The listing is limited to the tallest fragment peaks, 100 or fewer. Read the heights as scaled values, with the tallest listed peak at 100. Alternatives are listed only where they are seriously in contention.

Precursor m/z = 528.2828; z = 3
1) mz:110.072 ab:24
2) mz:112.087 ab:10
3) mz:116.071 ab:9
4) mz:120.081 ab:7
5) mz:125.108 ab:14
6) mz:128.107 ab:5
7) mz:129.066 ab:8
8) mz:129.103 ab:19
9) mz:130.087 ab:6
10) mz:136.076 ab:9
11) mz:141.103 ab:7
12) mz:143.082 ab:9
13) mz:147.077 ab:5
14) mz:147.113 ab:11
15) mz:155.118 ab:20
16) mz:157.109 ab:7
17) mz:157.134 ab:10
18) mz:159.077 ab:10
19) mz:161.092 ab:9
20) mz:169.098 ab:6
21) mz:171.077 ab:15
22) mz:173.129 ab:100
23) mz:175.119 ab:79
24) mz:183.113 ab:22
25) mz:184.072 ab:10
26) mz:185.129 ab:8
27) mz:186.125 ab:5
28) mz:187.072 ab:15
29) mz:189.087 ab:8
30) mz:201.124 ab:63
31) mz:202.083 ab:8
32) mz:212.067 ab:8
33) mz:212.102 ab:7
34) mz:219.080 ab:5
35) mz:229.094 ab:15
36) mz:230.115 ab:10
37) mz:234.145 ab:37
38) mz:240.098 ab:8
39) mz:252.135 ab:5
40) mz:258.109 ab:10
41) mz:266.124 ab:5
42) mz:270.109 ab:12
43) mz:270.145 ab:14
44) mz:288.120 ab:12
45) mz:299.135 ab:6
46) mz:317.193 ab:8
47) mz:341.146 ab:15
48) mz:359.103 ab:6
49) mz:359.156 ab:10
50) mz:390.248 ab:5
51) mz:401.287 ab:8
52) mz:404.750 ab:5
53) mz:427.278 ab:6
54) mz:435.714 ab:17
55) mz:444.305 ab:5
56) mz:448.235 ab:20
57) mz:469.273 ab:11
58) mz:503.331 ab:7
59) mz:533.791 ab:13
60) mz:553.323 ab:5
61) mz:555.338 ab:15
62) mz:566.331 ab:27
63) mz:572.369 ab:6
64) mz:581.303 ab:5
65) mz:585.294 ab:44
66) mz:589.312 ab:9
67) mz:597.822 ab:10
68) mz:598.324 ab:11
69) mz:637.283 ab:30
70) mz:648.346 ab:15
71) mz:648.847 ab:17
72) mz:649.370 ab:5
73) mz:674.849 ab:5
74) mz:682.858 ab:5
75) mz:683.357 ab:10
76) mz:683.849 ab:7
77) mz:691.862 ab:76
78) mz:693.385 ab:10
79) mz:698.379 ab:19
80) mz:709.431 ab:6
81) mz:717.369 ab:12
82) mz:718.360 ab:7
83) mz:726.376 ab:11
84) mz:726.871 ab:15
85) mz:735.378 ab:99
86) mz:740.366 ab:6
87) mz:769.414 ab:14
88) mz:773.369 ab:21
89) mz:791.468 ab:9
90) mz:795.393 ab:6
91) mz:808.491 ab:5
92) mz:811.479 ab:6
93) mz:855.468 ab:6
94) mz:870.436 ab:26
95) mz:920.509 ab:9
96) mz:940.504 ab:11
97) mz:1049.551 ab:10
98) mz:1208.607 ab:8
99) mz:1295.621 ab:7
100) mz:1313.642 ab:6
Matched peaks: a2+ at 173.129 | y12++ at 735.378 | y1+ at 175.119 | y11++ at 691.862 | b2+ at 201.124 | imm H at 110.072 | b2-H2O+ at 183.113 | y10++ M+1 at 648.847 | y12-NH3++ at 726.871 | int TQE-H2O at 341.146 | y10++ at 648.346 | int ST-H2O at 171.077 | y4-NH3+ at 555.338 | b3-H2O+ at 270.145 | y8++ at 533.791 | y9++ M+1 at 598.324 | y12-H2O++ at 726.376 | y7++ at 469.273 | y9++ at 597.822 | int TQE at 359.156 | y8-NH3+ at 1049.551 | int QE at 258.109 | int TQ at 230.115 | imm R-NH3 at 112.087 | y6-NH3+ at 791.468 | y9-NH3++ at 589.312 | int ST-CO at 161.092 | y7-NH3+ at 920.509 | int ST at 189.087 | int QE-H2O at 240.098 | int TQ-H2O at 212.102 | y1-H2O+ at 157.109 | y3-NH3+ at 427.278 | y4+ at 572.369 | y6++ at 404.750 | y11-H2O++ at 682.858 | y6+ at 808.491 | int HQ at 266.124 | y3+ at 444.305
Possible peptides:
  LSSTQEEVHQLRR (confidence 0.99)
Mods: none
Chemical formula: C65H111N23O23
Calculated mass: 1581.8223 Da
Explained intensity: 53%
Cleavages seen: 10 of 12
Species: Homo sapiens
Order taken from the database: V8-H9, L11-R12

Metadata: The biological material was derived from Homo sapiens. Recorded for this sample: strain: HEK293T; material: cells; method: Q Exactive, data-dependent MS/MS. The digestion used trypsin. Method used for fragmentation: HCD.